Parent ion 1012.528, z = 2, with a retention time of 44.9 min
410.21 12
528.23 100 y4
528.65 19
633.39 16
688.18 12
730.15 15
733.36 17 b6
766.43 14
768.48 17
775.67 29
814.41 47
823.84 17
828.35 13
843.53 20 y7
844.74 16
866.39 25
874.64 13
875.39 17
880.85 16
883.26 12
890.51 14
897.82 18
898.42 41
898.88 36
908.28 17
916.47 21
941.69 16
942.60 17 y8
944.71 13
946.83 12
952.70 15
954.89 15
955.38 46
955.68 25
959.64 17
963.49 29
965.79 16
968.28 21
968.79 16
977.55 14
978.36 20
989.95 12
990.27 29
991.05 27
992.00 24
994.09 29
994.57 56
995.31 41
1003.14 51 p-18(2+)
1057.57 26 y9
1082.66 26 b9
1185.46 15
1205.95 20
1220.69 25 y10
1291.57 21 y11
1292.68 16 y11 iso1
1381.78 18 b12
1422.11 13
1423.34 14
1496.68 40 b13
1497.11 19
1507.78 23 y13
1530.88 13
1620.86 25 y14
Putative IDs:
* FKQISEAYDVLSDPQKR (prob. 99%)
PTMs: none
Share of listed intensity explained: 29%
Bonds covered: 9 of 16
Neutral mass: 2023.041 Da
Order taken from the database: F1-Q3, S5-E6, L11-S12, P14-R17

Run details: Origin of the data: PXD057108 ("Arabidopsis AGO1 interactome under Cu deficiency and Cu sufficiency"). This sample is of Arabidopsis thaliana origin. Conditions of this sample: strain: Col-0; material: seedlings; time: 12 days growth; extract: Strep-Tactin affinity purification of TST-AGO1 complexes. Proteolysis: trypsin. Fragmentation by CID; spectra measured on Orbitrap Fusion. The fragment scans are low resolution (about ±0.5 m/z).